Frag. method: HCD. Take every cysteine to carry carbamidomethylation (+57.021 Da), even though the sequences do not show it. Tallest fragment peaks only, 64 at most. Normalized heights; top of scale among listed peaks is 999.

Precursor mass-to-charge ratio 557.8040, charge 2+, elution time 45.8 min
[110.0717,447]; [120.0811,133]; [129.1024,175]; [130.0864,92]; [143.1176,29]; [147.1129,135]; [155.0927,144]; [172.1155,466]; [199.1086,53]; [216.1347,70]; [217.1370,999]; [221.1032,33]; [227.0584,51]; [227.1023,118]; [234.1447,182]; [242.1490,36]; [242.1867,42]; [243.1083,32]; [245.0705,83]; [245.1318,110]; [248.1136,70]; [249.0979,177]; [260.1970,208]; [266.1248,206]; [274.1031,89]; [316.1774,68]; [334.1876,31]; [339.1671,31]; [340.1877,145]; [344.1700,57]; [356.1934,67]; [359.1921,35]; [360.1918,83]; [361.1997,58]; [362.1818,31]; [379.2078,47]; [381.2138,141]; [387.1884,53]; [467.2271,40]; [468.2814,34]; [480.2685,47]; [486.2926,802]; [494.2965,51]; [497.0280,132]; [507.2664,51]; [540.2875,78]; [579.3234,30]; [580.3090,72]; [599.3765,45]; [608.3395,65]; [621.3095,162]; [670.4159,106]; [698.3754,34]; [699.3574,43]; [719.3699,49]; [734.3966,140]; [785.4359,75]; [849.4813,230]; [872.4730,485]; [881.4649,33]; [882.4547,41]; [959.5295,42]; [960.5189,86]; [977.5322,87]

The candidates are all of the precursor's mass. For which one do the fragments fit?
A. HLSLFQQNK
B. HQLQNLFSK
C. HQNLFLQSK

Selected: B, HQLQNLFSK.

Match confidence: 0.99
Peaks accounted for: Imm-H 110.07 | Imm-F 120.08 | y1-18 129.10 | y1-17 130.09 | y1 147.11 | y2-18 216.13 | y2 234.14 | b4-18^2 245.13 | b2-18 248.11 | b2-17 249.10 | b2 266.12 | int. LQN 356.19 | y6-17^2 360.19 | b3-18 361.20 | b3-17 362.18 | b3 379.21 | y3 381.21 | y8-18^2 480.27 | y4 494.30 | b4 507.27 | y5 608.34 | b5 621.31 | y6-17 719.37 | b6 734.40 | y7 849.48 | b7 881.46 | y8-18 959.53 | y8-17 960.52 | y8 977.53